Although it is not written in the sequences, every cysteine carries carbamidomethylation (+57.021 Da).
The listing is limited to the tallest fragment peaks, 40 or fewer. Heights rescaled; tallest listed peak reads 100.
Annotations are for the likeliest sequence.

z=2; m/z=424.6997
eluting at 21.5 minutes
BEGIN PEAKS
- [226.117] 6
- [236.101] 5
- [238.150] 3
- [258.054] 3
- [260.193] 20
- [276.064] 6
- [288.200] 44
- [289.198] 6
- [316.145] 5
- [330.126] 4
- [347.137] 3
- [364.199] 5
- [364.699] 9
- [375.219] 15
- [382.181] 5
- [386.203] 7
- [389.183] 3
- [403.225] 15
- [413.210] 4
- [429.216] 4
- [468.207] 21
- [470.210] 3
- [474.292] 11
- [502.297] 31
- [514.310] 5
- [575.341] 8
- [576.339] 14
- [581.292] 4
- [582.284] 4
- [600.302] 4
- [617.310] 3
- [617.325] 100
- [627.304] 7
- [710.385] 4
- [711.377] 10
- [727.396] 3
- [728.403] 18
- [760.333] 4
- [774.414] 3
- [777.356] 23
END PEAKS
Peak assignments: 288.200 (y2); 403.225 (y3); 502.297 (y4); 617.325 (y5); 777.356 (y6); 389.183 (y6++); 386.203 (y3-NH3); 600.302 (y5-NH3); 760.333 (y6-NH3); 276.064 (int. CD)
Ranked matches: {"ACDVDLR": 0.99}
PTMs: only the fixed ones; Formula: C33H57N11O13S; Explained intensity: 52%; Bonds covered: 5 of 6; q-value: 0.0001; From protein: Actin, cytoplasmic 2 (NEF87_003313, A0ABY6HUK8); Precursor neutral mass: 847.385 Da

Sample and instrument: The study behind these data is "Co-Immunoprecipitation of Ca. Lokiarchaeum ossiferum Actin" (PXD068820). The material is from Candidatus Lokiarchaeum ossiferum. Experimental condition: material: formaldehyde-crosslinked cell lysate; treatment: anti-Lokiactin antibody pull-down; extract: immunoprecipitation, on-bead digest. Proteins were proteolysed with trypsin. Mass spectrometer used: timsTOF HT.